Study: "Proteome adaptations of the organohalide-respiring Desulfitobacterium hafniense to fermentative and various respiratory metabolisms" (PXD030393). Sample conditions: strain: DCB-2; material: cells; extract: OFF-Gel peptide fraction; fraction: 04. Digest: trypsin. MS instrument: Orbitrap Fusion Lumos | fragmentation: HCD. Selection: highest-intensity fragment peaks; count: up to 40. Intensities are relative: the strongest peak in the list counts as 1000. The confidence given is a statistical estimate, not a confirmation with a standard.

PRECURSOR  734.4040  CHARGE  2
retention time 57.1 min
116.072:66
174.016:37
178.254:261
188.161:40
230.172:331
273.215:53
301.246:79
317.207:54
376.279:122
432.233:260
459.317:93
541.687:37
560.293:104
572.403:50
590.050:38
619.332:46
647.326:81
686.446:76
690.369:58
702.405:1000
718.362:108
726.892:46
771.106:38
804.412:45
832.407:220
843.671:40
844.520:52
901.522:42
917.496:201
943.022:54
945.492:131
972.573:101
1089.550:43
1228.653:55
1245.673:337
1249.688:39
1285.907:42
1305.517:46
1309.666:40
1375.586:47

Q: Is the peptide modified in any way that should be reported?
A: Yes, the peptide bears a TMT 6/10/11-plex tag on the N-terminus, oxidation on M8 and a TMT 6/10/11-plex tag on K9.

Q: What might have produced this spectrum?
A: [TMT6plex]-SDQSANIM[Oxidation]K[TMT6plex] [99%]

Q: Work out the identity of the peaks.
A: 230.172 = whole tag, 317.207 = b1+, 376.279 = y1+, 432.233 = b2+, 459.317 = y2-CH4SO+, 560.293 = b3+, 572.403 = y3-CH4SO+, 619.332 = a4+, 647.326 = b4+, 686.446 = y4-CH4SO+, 690.369 = a5+, 702.405 = p-CH4SO++, 718.362 = b5+, 804.412 = a6+, 832.407 = b6+, 844.520 = y6-CH4SO+, 917.496 = a7+, 945.492 = b7+, 972.573 = y7-CH4SO+